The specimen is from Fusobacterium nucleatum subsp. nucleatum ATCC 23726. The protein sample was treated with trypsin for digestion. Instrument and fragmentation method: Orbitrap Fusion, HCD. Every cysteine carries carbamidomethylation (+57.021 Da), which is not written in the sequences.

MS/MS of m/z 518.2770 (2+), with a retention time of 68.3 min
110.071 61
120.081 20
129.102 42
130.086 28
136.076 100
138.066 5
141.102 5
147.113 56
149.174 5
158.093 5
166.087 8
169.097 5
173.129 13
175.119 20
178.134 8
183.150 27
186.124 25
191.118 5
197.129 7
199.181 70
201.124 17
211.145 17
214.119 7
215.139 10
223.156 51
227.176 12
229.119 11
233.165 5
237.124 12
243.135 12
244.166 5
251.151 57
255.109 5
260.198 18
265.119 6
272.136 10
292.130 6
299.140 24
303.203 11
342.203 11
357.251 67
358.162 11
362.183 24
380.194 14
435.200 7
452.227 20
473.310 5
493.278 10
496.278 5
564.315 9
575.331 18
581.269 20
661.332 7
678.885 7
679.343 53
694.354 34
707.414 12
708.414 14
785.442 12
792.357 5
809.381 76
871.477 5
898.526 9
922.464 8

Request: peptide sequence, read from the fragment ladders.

The precursor's neutral mass is 1034.539 Da, given m/z 518.2770 and charge 2+.

From the C-terminus, the y series, with water plus one proton (19.018) as its origin:
y1 175.119: +156.101 = R
y3 452.227: +277.108 = tentatively N + Y, order unknown
y4 581.269: +129.042 = E
y5 694.354: +113.085 = L/I
y6 809.381: +115.027 = D
y7 922.464: +113.083 = L/I
The gap from the last y ion to the whole peptide (MH+) is 113.08, which corresponds to L/I

b ions read from the N-terminal end; the starting point is a proton (1.007):
b2 227.176: +226.169 = perhaps L/I + L/I
b3 342.203: +115.027 = D

The steps fix LLDLE[277.108 Da]R, where a mass stands for residues that they leave open. I and L are not distinguished.

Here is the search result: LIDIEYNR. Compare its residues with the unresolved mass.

The gap of 277.108 is YN, calculated 277.106.
Peptide mass: 1034.540 Da (calculated).

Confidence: 99%
Fragment annotation:
175.119  y1
452.227  y3
581.269  y4
694.354  y5
809.381  y6
922.464  y7
227.176  b2
342.203  b3
158.093  y1-NH3
272.136  y2-NH3
435.200  y3-NH3
792.357  y6-NH3
199.181  a2
358.162  int(DIE)
136.076  imm(Y)